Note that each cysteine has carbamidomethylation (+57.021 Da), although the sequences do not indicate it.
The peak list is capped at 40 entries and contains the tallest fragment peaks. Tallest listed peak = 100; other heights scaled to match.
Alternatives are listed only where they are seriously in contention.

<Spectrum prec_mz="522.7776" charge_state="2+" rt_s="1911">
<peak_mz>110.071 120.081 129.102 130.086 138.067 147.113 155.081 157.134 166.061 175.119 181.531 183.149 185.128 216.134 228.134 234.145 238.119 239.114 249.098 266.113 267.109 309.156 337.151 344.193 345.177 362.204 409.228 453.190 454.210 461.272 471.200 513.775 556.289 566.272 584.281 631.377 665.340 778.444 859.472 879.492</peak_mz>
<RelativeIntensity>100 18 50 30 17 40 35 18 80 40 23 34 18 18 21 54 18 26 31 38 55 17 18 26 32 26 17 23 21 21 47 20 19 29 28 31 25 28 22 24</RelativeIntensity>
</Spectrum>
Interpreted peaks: 147.113 y1; 234.145 y2; 362.204 y3; 461.272 y4; 631.377 y6; 778.444 y7; 879.492 y8; 166.061 b1; 267.109 b2; 471.200 b4; 584.281 b5; 129.102 y1-H2O; 130.086 y1-NH3; 216.134 y2-H2O; 344.193 y3-H2O; 345.177 y3-NH3; 249.098 b2-H2O; 453.190 b4-H2O; 566.272 b5-H2O; 665.340 b6-H2O; 138.067 a1; 239.114 a2; 556.289 a5; 513.775 parent-H2O^2; 228.134 VQ internal; 110.071 immonium H; 120.081 immonium F
Possible peptides:
1) [Formyl]-HTFGLVQSK (strong)
PTMs: formylation on the N-terminus | Theoretical neutral mass: 1043.5400 Da | Precursor error: +0.6 ppm | Cleavages seen: 8 of 8 | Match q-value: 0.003 | Protein match: Transmembrane protein 205 (Tmem205, Q91XE8) | Location: 44-52 | Protein's organism: Mus musculus | Residues the ladder does not order: none

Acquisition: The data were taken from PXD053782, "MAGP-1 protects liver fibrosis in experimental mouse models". organism=Mus musculus. Enzyme used for proteolysis: trypsin. For these measurements the instrument was LTQ Orbitrap Elite and fragmentation was done by HCD.